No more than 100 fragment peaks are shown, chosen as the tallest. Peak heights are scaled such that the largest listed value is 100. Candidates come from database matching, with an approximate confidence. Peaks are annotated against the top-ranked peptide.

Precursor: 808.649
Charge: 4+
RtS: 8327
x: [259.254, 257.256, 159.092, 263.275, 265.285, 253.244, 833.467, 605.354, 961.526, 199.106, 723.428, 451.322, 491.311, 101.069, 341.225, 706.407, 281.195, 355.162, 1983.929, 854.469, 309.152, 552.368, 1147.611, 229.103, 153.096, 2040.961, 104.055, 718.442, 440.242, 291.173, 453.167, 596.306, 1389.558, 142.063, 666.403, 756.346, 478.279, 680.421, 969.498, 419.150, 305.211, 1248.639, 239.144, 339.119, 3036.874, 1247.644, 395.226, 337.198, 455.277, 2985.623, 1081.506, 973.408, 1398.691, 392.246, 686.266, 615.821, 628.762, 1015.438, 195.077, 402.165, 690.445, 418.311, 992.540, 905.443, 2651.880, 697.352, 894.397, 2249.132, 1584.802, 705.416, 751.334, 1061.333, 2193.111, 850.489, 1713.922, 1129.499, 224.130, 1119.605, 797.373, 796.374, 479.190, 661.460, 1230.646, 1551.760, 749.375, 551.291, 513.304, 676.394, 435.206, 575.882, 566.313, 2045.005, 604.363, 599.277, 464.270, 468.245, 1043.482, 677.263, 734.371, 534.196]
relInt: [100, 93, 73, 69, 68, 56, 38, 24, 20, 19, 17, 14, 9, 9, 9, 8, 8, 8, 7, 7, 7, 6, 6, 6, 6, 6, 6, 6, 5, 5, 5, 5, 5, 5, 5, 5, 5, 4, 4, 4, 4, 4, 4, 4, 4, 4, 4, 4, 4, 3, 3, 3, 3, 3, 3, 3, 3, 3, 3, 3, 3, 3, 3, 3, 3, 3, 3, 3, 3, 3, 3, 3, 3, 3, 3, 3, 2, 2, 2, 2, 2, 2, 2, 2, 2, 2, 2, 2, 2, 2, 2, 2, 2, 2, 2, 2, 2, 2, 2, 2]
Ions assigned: immonium W 159.092, b5 833.467, b3 605.354, b6 961.526, y4 723.428, y1 451.322, b2 491.311, y4-NH3 706.407, internal PEQ 355.162, y14 1983.929, y5 854.469, y2 552.368, b7 1147.611, immonium M 104.055, b4 718.442, internal PEQIQ 596.306, y3 666.403, y6 969.498, b8 1248.639, b1 392.246, a4 690.445, b11-H2O 1584.802, y4-H2O 705.416, a7 1119.605, b8-H2O 1230.646, internal PEQI 468.245
Possible sequences:
1. (+304.21)-SVNLDQWTPEQIQC(+57.02)MQDMGNTK(+304.21) - 0.99
Modified residues: a TMTpro tag on the N-terminus, carbamidomethylation on C14 and a TMTpro tag on K22
Theoretical neutral mass: 3230.5656 Da
Bond coverage: 14 of 21
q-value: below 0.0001
Measured neutral mass: 3230.567 Da

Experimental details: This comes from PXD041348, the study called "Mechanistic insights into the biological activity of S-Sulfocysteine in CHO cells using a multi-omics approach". The biological material was derived from Cricetulus griseus. Cleaved with trypsin. Spectrometer: timsTOF Pro.